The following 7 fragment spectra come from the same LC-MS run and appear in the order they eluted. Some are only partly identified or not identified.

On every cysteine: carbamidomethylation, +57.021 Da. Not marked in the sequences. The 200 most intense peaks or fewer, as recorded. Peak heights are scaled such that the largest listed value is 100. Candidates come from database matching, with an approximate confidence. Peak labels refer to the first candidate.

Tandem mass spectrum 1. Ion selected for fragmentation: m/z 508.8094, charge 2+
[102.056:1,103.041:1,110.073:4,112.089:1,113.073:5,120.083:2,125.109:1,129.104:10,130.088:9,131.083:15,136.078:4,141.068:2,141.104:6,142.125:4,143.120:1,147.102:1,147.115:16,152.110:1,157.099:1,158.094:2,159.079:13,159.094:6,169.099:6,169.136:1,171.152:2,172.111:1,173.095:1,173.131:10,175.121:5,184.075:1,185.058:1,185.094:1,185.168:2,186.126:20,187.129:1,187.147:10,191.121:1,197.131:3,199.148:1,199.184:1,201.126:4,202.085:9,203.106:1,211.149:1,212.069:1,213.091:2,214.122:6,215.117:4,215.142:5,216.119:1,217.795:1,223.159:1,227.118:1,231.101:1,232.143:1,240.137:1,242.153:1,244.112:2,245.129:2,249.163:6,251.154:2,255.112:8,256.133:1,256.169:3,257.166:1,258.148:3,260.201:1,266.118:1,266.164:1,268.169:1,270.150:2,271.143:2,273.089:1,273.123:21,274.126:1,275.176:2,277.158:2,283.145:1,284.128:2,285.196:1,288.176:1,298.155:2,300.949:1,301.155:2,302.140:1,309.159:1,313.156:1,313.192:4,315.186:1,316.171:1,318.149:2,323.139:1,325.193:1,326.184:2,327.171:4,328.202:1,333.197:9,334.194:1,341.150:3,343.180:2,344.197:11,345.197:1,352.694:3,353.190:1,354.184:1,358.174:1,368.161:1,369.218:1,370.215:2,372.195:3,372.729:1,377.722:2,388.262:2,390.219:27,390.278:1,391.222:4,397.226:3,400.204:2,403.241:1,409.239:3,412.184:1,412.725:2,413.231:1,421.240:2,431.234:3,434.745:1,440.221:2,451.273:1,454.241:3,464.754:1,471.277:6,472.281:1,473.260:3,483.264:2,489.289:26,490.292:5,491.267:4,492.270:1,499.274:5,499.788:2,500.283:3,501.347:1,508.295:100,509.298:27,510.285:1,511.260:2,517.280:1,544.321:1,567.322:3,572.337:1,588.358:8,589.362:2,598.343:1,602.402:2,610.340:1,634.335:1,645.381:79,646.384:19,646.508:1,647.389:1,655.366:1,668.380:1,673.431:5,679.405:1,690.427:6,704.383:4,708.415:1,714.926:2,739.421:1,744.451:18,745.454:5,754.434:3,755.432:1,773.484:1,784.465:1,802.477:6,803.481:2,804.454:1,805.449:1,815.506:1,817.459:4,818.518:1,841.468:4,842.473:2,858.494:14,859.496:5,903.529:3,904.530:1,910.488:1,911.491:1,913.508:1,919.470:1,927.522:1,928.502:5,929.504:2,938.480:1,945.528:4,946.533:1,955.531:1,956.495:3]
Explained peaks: 147.115 [y1 +K]; 275.176 [y2 +Q]; 388.262 [y3 +L]; 501.347 [y4 +L]; 602.402 [y5 +T]; 673.431 [y6 +A]; 802.477 [y7 +E]; 903.529 [y8 +T]; 215.142 [b2 +LT]; 129.104 [y1-H2O]; 130.088 [y1-NH3]; 257.166 [y2-H2O]; 258.148 [y2-NH3]; 784.465 [y7-H2O]; 197.131 [b2-H2O]; 187.147 [a2]; 102.056 [Imm-E]; 803.481 [y7 13C]; 904.530 [y8 13C]
Peptide: LTEATLLQK - 0.90
Mods: none
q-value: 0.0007
Neutral mass: 1015.604 Da

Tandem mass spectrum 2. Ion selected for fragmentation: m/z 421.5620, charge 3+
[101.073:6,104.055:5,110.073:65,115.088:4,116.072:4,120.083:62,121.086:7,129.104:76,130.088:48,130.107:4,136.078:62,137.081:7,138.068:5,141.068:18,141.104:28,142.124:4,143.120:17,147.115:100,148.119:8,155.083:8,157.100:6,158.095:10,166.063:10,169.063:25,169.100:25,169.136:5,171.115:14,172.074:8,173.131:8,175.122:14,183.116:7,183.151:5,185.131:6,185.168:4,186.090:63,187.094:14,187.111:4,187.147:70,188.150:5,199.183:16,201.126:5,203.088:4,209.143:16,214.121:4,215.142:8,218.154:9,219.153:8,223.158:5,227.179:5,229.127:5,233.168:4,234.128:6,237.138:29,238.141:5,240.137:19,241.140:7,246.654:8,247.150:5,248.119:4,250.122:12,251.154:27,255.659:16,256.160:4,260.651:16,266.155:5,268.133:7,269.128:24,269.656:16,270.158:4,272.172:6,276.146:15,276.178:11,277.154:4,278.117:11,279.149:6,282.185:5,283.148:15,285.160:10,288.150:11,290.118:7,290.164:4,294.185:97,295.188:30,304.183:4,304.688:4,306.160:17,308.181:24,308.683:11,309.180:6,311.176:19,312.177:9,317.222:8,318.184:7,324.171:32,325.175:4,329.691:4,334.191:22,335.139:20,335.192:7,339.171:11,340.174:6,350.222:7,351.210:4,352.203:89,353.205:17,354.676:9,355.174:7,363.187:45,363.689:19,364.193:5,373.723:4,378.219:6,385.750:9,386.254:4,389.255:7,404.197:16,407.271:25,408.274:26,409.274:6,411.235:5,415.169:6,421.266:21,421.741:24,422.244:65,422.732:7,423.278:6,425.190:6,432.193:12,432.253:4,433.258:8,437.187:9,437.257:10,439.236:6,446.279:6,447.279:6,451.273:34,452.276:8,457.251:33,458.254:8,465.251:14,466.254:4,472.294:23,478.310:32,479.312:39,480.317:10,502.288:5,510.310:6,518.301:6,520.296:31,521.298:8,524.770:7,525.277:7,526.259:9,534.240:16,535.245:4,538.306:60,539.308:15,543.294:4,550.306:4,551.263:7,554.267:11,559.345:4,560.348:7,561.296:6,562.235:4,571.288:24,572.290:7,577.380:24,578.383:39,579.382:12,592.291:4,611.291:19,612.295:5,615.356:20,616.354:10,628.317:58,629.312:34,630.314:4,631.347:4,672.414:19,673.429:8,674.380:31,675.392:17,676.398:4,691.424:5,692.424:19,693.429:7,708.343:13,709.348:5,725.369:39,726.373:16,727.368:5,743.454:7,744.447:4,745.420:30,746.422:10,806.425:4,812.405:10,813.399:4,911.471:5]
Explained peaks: 147.115 [y1 +K]; 294.185 [y2 +F]; 457.251 [y3 +Y]; 229.127 [y3++]; 628.317 [y5 +GN]; 725.369 [y6 +P]; 363.187 [y6++]; 812.405 [y7 +S]; 911.471 [y8 +V]; 524.770 [y9++ +H]; 215.142 [b2 +TI]; 352.203 [b3 +H]; 451.273 [b4 +V]; 538.306 [b5 +S]; 269.656 [b5++]; 318.184 [b6++ +P]; 806.425 [b8 +GN]; 129.104 [y1-H2O]; 130.088 [y1-NH3]; 554.267 [y4-NH3]; 611.291 [y5-NH3]; 708.343 [y6-NH3]; 354.676 [y6-NH3++]; 334.191 [b3-H2O]; 433.258 [b4-H2O]; 520.296 [b5-H2O]; 260.651 [b5-H2O++]; 309.180 [b6-H2O++]; 187.147 [a2]; 423.278 [a4]; 510.310 [a5]; 155.083 [internal PG]; 169.100 [internal VS-H2O]; 172.074 [internal GN]; 187.111 [internal VS]; 209.143 [internal HV-CO]; 223.158 [internal IH-CO]; 237.138 [internal HV]; 250.122 [internal NY-CO]; 251.154 [internal IH]; 269.128 [internal PGN]; 278.117 [internal NY]; 306.160 [internal HVS-H2O]; 324.171 [internal HVS]; 335.139 [internal GNY]; 350.222 [internal IHV]; 425.190 [internal NYF]; 432.193 [internal PGNY]; 437.257 [internal IHVS]; 110.073 [Imm-H]; 120.083 [Imm-F]; 136.078 [Imm-Y]; 121.086 [Imm-F 13C]; 130.107 [y1-H2O 13C]; 137.081 [Imm-Y 13C]; 148.119 [y1 13C]; 188.150 [a2 13C]; 238.141 [internal HV 13C]; 270.158 [b5++ 13C]; 295.188 [y2 13C]; 325.175 [internal HVS 13C]; 335.192 [b3-H2O 13C]; 353.205 [b3 13C]; 363.689 [y6++ 13C]; 364.193 [y6++ 13C2]; 452.276 [b4 13C]; 458.254 [y3 13C]; 521.298 [b5-H2O 13C]; 525.277 [y9++ 13C]; 539.308 [b5 13C]; 612.295 [y5-NH3 13C]; 709.348 [y6-NH3 13C]; 726.373 [y6 13C]
Peptide: TIHVSPGNYFK - 0.99
Mods: none
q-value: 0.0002
Neutral mass: 1261.664 Da

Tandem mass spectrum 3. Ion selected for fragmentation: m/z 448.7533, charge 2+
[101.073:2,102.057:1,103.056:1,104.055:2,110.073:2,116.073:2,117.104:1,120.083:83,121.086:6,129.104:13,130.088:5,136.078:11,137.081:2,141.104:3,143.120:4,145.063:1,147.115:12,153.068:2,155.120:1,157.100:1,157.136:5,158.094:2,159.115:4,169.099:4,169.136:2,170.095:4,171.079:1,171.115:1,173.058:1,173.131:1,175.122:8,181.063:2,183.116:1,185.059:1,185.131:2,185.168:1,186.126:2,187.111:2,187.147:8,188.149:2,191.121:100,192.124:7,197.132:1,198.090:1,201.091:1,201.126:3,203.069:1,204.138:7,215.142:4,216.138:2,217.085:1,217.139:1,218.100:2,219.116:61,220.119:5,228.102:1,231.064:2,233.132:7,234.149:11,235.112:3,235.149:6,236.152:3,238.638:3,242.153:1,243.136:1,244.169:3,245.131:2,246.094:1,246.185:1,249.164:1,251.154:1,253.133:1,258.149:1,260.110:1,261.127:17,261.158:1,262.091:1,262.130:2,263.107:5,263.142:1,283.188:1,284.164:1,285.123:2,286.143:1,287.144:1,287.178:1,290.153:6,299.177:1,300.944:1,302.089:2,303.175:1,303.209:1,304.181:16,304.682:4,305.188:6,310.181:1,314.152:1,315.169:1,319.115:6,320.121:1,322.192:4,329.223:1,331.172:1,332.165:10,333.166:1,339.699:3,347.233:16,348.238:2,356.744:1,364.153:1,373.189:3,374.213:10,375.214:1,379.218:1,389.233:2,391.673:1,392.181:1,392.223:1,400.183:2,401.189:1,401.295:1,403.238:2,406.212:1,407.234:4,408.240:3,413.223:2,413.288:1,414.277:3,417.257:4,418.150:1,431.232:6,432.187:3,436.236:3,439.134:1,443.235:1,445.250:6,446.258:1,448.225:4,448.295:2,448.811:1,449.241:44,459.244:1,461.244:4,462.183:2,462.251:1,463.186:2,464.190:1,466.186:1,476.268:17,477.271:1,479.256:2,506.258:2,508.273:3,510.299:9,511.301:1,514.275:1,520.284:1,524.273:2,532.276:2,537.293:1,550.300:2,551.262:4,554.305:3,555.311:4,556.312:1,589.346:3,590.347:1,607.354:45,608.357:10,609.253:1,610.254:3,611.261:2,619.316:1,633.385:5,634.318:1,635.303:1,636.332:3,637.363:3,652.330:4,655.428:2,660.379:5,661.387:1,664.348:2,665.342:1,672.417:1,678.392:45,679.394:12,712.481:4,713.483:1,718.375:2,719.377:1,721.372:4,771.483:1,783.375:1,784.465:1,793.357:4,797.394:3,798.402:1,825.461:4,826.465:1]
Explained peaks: 147.115 [y1 +K]; 234.149 [y2 +S]; 347.233 [y3 +L]; 510.299 [y4 +Y]; 607.354 [y5 +P]; 304.181 [y5++]; 678.392 [y6 +A]; 339.699 [y6++]; 825.461 [y7 +F]; 219.116 [b2 +AF]; 290.153 [b3 +A]; 129.104 [y1-H2O]; 130.088 [y1-NH3]; 216.138 [y2-H2O]; 329.223 [y3-H2O]; 589.346 [y5-H2O]; 660.379 [y6-H2O]; 191.121 [a2]; 141.104 [internal AP-CO]; 169.099 [internal AP]; 173.131 [internal LS-CO]; 183.116 [internal LS-H2O]; 201.126 [internal LS]; 233.132 [internal PY-CO]; 261.127 [internal PY]; 332.165 [internal APY]; 374.213 [internal PYL]; 445.250 [internal APYL]; 461.244 [internal PYLS]; 120.083 [Imm-F]; 136.078 [Imm-Y]; 121.086 [Imm-F 13C]; 137.081 [Imm-Y 13C]; 192.124 [a2 13C]; 220.119 [b2 13C]; 262.130 [internal PY 13C]; 304.682 [y5++ 13C]; 333.166 [internal APY 13C]; 348.238 [y3 13C]; 375.214 [internal PYL 13C]; 446.258 [internal APYL 13C]; 462.251 [internal PYLS 13C]; 511.301 [y4 13C]; 590.347 [y5-H2O 13C]; 608.357 [y5 13C]; 661.387 [y6-H2O 13C]; 679.394 [y6 13C]; 826.465 [y7 13C]
Peptide: AFAPYLSK - 0.99
Mods: none
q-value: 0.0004
Neutral mass: 895.492 Da

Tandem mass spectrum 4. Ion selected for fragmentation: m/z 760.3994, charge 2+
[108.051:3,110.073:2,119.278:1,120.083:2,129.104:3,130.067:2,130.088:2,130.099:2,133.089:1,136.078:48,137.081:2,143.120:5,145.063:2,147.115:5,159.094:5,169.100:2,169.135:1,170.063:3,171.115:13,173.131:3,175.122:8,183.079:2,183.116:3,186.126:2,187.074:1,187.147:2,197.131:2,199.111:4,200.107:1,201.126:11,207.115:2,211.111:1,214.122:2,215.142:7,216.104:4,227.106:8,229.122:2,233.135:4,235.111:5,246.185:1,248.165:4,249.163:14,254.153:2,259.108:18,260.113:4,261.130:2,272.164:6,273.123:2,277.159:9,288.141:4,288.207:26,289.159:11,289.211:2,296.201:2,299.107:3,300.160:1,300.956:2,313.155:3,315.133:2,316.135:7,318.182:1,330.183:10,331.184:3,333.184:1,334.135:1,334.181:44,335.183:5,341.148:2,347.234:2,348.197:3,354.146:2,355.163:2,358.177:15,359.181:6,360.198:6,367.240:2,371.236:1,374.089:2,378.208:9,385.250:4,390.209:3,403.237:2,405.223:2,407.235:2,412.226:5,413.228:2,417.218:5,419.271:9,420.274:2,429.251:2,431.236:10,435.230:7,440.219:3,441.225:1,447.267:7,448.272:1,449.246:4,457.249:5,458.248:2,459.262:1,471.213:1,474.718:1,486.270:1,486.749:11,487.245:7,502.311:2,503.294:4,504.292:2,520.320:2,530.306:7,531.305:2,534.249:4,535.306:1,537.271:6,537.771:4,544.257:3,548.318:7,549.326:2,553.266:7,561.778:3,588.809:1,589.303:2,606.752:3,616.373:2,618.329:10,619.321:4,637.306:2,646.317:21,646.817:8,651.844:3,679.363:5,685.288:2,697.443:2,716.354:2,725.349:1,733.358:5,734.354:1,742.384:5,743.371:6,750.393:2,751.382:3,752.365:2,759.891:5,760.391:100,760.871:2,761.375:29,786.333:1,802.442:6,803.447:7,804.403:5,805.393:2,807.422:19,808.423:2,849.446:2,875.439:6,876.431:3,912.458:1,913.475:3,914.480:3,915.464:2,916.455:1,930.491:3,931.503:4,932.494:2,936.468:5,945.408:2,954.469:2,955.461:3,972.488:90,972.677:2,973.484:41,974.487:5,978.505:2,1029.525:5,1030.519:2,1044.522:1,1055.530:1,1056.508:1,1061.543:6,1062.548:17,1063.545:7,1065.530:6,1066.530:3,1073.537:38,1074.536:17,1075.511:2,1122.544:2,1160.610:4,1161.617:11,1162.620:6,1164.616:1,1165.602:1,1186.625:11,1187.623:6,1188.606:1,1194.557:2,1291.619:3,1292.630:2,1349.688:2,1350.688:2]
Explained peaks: 175.122 [y1 +R]; 288.207 [y2 +I]; 403.237 [y3 +D]; 618.329 [y5 +TN]; 733.358 [y6 +D]; 804.403 [y7 +A]; 875.439 [y8 +A]; 972.488 [y9 +P]; 486.749 [y9++]; 1073.537 [y10 +T]; 537.271 [y10++]; 1186.625 [y11 +I]; 1349.688 [y12 +Y]; 171.115 [b2 +VA]; 334.181 [b3 +Y]; 447.267 [b4 +I]; 548.318 [b5 +T]; 955.461 [y9-NH3]; 1055.530 [y10-H2O]; 1056.508 [y10-NH3]; 530.306 [b5-H2O]; 143.120 [a2]; 419.271 [a4]; 520.320 [a5]; 169.100 [internal PA]; 187.074 [internal AD]; 187.147 [internal IT-CO]; 197.131 [internal IT-H2O]; 199.111 [internal TP]; 201.126 [internal DI-CO]; 207.115 [internal AY-CO]; 215.142 [internal IT]; 229.122 [internal DI]; 235.111 [internal AY]; 249.163 [internal YI-CO]; 277.159 [internal YI]; 348.197 [internal AYI]; 360.198 [internal YIT-H2O]; 378.208 [internal YIT]; 449.246 [internal AYIT]; 136.078 [Imm-Y]; 137.081 [Imm-Y 13C]; 289.211 [y2 13C]; 335.183 [b3 13C]; 420.274 [a4 13C]; 448.272 [b4 13C]; 487.245 [y9++ 13C]; 531.305 [b5-H2O 13C]; 537.771 [y10++ 13C]; 549.326 [b5 13C]; 973.484 [y9 13C]; 974.487 [y9 13C2]; 1074.536 [y10 13C]; 1187.623 [y11 13C]; 1350.688 [y12 13C]
Peptide: VAYITPAADTNDIR - 0.99
Mods: none
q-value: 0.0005
Neutral mass: 1518.784 Da

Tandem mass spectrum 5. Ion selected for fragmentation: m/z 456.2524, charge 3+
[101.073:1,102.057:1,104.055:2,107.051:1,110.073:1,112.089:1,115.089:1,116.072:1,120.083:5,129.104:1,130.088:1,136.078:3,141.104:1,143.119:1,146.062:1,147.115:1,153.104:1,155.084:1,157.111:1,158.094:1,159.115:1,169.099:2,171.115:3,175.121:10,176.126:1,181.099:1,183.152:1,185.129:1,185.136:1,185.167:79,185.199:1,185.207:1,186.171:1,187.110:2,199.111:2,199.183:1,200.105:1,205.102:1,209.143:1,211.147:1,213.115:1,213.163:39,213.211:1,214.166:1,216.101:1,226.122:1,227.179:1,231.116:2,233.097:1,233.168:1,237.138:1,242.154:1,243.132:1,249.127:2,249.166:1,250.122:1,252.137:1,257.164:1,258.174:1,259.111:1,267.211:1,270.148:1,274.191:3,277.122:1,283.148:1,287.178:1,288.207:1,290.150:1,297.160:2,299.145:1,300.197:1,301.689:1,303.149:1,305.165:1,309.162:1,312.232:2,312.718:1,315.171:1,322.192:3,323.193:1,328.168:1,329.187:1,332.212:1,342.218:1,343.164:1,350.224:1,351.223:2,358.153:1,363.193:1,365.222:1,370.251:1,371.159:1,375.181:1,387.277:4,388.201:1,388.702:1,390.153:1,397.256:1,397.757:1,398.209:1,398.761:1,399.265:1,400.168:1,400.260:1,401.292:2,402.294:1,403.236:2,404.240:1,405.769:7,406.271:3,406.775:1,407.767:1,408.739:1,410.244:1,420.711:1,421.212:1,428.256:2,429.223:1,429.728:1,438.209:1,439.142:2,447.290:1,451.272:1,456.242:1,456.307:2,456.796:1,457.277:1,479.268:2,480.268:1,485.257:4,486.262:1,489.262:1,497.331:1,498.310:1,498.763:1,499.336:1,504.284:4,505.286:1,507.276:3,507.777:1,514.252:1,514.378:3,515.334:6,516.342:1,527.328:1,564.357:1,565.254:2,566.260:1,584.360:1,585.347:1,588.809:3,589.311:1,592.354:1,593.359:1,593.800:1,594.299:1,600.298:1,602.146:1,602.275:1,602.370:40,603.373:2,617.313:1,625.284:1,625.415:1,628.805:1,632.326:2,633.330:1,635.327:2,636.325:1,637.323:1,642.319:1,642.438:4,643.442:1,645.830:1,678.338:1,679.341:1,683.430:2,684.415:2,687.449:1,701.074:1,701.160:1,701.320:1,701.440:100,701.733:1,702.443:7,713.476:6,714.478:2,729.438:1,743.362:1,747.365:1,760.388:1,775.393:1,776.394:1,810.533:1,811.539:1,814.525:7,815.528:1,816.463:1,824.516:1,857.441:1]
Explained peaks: 147.115 [y1 +K]; 363.193 [y3 +SE]; 565.254 [y5 +SD]; 678.338 [y6 +L]; 775.393 [y7 +P]; 388.201 [y7++]; 237.138 [b2 +HV]; 350.224 [b3 +I]; 479.268 [b4 +E]; 592.354 [b5 +I]; 129.104 [y1-H2O]; 130.088 [y1-NH3]; 332.212 [b3-H2O]; 209.143 [a2]; 451.272 [a4]; 564.357 [a5]; 102.057 [Imm-E]; 110.073 [Imm-H]; 388.702 [y7++ 13C]; 480.268 [b4 13C]; 566.260 [y5 13C]; 593.359 [b5 13C]; 679.341 [y6 13C]; 776.394 [y7 13C]
Peptide: HVIEIPLSDSEK - 0.90
Mods: none
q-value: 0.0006
Neutral mass: 1365.735 Da
Another precursor seems to contribute: TPAQIILR [z=2] - 175.121 [y1]; 199.111 [b2]; 270.148 [b3]; 288.207 [y2]; 398.209 [b4]; 401.292 [y3]; 514.378 [y4]; 642.438 [y5]; 713.476 [y6]; 810.533 [y7]

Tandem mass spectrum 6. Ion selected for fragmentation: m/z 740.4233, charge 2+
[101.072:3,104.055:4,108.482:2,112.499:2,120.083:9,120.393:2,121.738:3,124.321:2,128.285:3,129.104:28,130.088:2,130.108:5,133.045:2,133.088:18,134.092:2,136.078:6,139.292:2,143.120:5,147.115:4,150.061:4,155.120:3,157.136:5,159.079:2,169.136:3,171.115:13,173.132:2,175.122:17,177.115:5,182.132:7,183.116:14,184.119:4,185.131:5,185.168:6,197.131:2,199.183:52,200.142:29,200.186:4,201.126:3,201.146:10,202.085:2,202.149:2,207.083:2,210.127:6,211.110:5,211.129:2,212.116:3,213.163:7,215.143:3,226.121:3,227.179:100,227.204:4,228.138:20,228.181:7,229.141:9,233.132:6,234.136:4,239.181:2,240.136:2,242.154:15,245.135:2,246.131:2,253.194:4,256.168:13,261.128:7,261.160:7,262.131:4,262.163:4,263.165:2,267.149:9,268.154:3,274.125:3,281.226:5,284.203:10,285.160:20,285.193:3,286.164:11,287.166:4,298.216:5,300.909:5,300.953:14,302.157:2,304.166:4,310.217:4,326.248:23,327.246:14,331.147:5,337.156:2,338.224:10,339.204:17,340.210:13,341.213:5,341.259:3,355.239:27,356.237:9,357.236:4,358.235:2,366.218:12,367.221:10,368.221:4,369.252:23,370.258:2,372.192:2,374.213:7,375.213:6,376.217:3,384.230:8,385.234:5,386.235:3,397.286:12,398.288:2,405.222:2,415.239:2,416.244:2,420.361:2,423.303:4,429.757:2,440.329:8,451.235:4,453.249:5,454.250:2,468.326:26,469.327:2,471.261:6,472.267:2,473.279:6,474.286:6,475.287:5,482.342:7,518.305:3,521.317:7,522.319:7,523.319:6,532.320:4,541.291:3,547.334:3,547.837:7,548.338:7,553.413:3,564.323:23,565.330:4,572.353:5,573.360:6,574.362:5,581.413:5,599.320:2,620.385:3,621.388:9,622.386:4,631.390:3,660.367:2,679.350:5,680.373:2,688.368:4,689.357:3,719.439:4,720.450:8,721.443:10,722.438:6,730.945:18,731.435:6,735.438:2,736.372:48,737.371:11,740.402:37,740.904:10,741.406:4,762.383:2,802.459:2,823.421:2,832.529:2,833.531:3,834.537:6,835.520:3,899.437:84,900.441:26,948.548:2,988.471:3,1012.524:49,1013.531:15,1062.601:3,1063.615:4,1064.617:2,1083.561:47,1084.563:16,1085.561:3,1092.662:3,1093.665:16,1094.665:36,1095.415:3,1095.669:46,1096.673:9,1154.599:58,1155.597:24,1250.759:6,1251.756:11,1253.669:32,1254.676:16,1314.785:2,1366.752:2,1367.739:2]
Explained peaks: 175.122 [y1 +R]; 304.166 [y2 +E]; 451.235 [y3 +F]; 564.323 [y4 +L]; 679.350 [y5 +D]; 736.372 [y6 +G]; 899.437 [y7 +Y]; 1012.524 [y8 +I]; 1083.561 [y9 +A]; 1154.599 [y10 +A]; 1253.669 [y11 +V]; 1366.752 [y12 +L]; 227.179 [b2 +IL]; 326.248 [b3 +V]; 397.286 [b4 +A]; 468.326 [b5 +A]; 581.413 [b6 +I]; 199.183 [a2]; 440.329 [a5]; 553.413 [a6]; 143.120 [internal VA-CO]; 157.136 [internal AI-CO]; 171.115 [internal VA]; 185.131 [internal AI]; 185.168 [internal LV-CO]; 213.163 [internal LV]; 242.154 [internal VAA]; 256.168 [internal AAI]; 284.203 [internal LVA]; 355.239 [internal LVAA]; 405.222 [internal AIYG]; 120.083 [Imm-F]; 136.078 [Imm-Y]; 200.186 [a2 13C]; 228.181 [b2 13C]; 398.288 [b4 13C]; 469.327 [b5 13C]; 565.330 [y4 13C]; 737.371 [y6 13C]; 900.441 [y7 13C]; 1013.531 [y8 13C]; 1084.563 [y9 13C]; 1085.561 [y9 13C2]; 1155.597 [y10 13C]; 1254.676 [y11 13C]
Peptide: ILVAAIYGDLFER - 0.80 or ILVAALYGDLFER - 0.15
Leucine and isoleucine cannot be told apart here.
Neutral mass: 1478.832 Da

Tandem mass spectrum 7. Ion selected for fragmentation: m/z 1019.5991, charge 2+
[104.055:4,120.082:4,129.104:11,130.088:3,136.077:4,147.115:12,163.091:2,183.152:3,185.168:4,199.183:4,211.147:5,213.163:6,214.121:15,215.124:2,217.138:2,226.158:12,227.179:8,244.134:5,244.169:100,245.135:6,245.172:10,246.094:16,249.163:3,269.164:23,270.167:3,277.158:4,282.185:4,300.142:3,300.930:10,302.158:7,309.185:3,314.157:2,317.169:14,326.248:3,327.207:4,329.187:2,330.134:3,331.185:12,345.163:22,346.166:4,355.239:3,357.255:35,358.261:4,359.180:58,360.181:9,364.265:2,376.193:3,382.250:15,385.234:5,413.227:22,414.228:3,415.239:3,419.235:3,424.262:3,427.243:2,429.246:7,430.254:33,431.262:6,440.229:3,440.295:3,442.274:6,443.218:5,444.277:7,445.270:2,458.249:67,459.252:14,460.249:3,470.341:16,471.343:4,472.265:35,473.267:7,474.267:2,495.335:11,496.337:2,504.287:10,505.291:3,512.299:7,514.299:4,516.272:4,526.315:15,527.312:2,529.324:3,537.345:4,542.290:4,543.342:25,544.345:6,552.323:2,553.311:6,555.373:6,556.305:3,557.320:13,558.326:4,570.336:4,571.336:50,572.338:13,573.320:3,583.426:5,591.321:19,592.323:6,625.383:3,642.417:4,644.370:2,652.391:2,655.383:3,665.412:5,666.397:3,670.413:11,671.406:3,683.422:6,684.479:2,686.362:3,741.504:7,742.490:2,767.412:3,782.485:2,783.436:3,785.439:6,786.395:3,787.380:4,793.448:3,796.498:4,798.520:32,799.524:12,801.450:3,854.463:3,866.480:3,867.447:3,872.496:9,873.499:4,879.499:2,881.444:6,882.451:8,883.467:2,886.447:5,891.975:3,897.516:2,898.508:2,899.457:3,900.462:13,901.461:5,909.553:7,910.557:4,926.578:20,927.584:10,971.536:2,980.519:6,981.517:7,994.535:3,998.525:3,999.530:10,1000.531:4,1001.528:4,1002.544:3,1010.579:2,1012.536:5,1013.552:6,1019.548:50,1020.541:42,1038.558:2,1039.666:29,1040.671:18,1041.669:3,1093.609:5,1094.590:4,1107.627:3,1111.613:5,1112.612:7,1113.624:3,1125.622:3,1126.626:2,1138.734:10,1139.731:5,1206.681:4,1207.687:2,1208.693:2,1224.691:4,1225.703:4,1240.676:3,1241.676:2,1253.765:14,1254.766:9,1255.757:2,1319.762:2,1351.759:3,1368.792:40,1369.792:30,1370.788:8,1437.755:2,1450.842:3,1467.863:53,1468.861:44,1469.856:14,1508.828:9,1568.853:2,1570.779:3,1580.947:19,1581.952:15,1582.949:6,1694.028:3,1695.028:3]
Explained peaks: 147.115 [y1 +K]; 244.169 [y2 +P]; 357.255 [y3 +L]; 470.341 [y4 +L]; 583.426 [y5 +I]; 684.479 [y6 +T]; 741.504 [y7 +G]; 798.520 [y8 +G]; 926.578 [y9 +Q]; 1039.666 [y10 +L]; 1138.734 [y11 +V]; 1253.765 [y12 +D]; 1368.792 [y13 +D]; 1467.863 [y14 +V]; 1580.947 [y15 +I]; 1694.028 [y16 +L]; 214.121 [b3 +VGG]; 345.163 [b4 +M]; 458.249 [b5 +L]; 571.336 [b6 +I]; 785.439 [b8 +VD]; 900.462 [b9 +D]; 999.530 [b10 +V]; 1112.612 [b11 +L]; 1240.676 [b12 +Q]; 1568.853 [b16]; 130.088 [y1-NH3]; 226.158 [y2-H2O]; 909.553 [y9-NH3]; 1351.759 [y13-NH3]; 1450.842 [y14-NH3]; 652.391 [b7-H2O]; 882.451 [b9-H2O]; 981.517 [b10-H2O]; 1437.755 [b15-H2O]; 129.104 [a2]; 317.169 [a4]; 430.254 [a5]; 543.342 [a6]; 971.536 [a10]; 183.152 [internal LP-CO]; 185.168 [internal IV-CO]; 199.183 [internal LI-CO]; 211.147 [internal LP]; 213.163 [internal IV]; 217.138 [internal ML-CO]; 227.179 [internal LI]; 245.135 [internal ML]; 246.094 [internal GGM]; 302.158 [internal GML]; 326.248 [internal LIV]; 329.187 [internal GGTI]; 330.134 [internal VDD]; 359.180 [internal GGML]; 443.218 [internal IVDD]; 104.055 [Imm-M]; 215.124 [b3 13C]; 245.172 [y2 13C]; 346.166 [b4 13C]; 358.261 [y3 13C]; 360.181 [internal GGML 13C]; 431.262 [a5 13C]; 459.252 [b5 13C]; 471.343 [y4 13C]; 544.345 [a6 13C]; 572.338 [b6 13C]; 799.524 [y8 13C]; 901.461 [b9 13C]; 910.557 [y9-NH3 13C]; 927.584 [y9 13C]; 1000.531 [b10 13C]; 1001.528 [b10 13C2]; 1040.671 [y10 13C]; 1041.669 [y10 13C2]; 1113.624 [b11 13C]; 1139.731 [y11 13C]; 1241.676 [b12 13C]; 1254.766 [y12 13C]; 1369.792 [y13 13C]; 1370.788 [y13 13C2]; 1468.861 [y14 13C]; 1469.856 [y14 13C2]; 1581.952 [y15 13C]; 1582.949 [y15 13C2]; 1695.028 [y16 13C]
Peptide: VGGMLIVDDVLQGGTILLPK - 0.99
Mods: none
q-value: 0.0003
Neutral mass: 2037.184 Da

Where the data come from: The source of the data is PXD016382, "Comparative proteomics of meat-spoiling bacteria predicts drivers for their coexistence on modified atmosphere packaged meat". Experimental condition: material: bacterial cells; medium: meat simulation medium; time: exponential growth phase. Proteins were cut into peptides with trypsin. Tandem mass spectra were obtained on Q Exactive HF-X by means of HCD fragmentation.